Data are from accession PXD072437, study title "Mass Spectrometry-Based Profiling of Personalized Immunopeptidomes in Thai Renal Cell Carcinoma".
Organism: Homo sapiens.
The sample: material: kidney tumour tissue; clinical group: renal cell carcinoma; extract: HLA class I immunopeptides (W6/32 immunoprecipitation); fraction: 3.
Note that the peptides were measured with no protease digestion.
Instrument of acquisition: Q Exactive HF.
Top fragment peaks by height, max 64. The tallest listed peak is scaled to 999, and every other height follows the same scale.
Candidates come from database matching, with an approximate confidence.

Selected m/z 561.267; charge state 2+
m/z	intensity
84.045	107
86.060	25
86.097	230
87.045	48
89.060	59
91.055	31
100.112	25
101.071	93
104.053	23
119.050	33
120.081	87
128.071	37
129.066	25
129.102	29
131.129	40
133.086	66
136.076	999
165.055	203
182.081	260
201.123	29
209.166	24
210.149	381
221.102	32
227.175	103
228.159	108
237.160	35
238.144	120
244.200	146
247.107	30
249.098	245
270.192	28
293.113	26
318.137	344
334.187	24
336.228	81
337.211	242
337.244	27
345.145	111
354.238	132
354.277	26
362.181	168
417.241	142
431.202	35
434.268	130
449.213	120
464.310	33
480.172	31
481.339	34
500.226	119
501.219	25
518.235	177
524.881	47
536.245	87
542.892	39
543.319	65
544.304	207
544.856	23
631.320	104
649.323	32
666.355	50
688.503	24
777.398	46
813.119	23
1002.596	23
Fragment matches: 84.05 a1; 86.10 immonium L/I; 101.07 immonium Q; 136.08 immonium Y; 182.08 y1; 201.12 internal-LS; 221.10 a2; 249.10 b2; 334.19 a3; 345.15 y2; 362.18 b3; 431.20 b4-H2O; 449.21 b4; 518.24 b5-H2O; 536.25 b5; 631.32 b6-H2O; 649.32 b6; 777.40 b7
Call: [Gln->pyro-Glu]-QHLSSLQYY
Conf.: confident, 99%
Chemical formula: C52H72N12O16 | Theoretical neutral mass: 1120.5189 Da | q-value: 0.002 | From protein: DCC-interacting protein 13-beta (APPL2, Q8NEU8) | Location: 174-182 | Protein's organism: Homo sapiens | Observed mass: 1120.519 Da